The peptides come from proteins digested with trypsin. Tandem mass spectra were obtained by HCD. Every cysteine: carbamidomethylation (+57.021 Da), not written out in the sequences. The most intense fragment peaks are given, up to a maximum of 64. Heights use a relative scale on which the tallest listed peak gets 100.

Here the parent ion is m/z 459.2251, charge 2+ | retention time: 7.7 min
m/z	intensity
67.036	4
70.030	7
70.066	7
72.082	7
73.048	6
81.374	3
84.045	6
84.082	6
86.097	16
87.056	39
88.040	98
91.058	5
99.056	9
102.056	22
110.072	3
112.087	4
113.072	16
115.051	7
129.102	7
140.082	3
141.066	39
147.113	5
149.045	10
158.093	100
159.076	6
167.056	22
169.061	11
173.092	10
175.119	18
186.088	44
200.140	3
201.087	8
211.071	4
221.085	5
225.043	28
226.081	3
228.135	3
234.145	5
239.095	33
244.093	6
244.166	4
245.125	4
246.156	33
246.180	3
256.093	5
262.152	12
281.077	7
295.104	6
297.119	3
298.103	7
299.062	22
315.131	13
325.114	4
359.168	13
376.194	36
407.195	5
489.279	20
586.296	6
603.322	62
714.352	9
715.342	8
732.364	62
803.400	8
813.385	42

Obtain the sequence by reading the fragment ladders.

The precursor m/z of 459.2251 at charge 2+ translates to a neutral mass of 916.436 Da.

y ions in order from the C-terminus, measured from water plus a proton (19.018):
y1 175.119: +156.101 = R
y2 262.152: +87.033 = S
y3 376.194: +114.042 = N
y4 489.279: +113.085 = L/I
y5 603.322: +114.043 = N
y6 732.364: +129.042 = E
y7 803.400: +71.036 = A
Step from the last y ion to MH+: 114.04 = N

b ions, from the N-terminus, starting at a proton (1.007):
b2 186.088: +185.081 = possibly A + N, or G + Q (order not shown)
b3 315.131: +129.043 = E

Assigned peptide NAENINSR, theoretical mass 916.436 Da. Telling L from I takes more than these masses.

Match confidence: firm
Peak assignments: Imm-E-H2O (84.045), Imm-L/I (86.097), a1 (87.056), Imm-E (102.056), Imm-R-NH3 (112.087), a2 (158.093), b2-NH3 (169.061), int(AE-CO) (173.092), y1 (175.119), b2 (186.088), int(NI-CO) (200.140), int(AE) (201.087), int(EN-H2O) (226.081), int(NI) (228.135), int(EN) (244.093), y2-NH3 (245.125), y2 (262.152), b3-H2O (297.119), b3-NH3 (298.103), b3 (315.131), y3-NH3 (359.168), y3 (376.194), y4 (489.279), y5-NH3 (586.296), y5 (603.322), y6-H2O (714.352), y6-NH3 (715.342), y6 (732.364), y7 (803.400)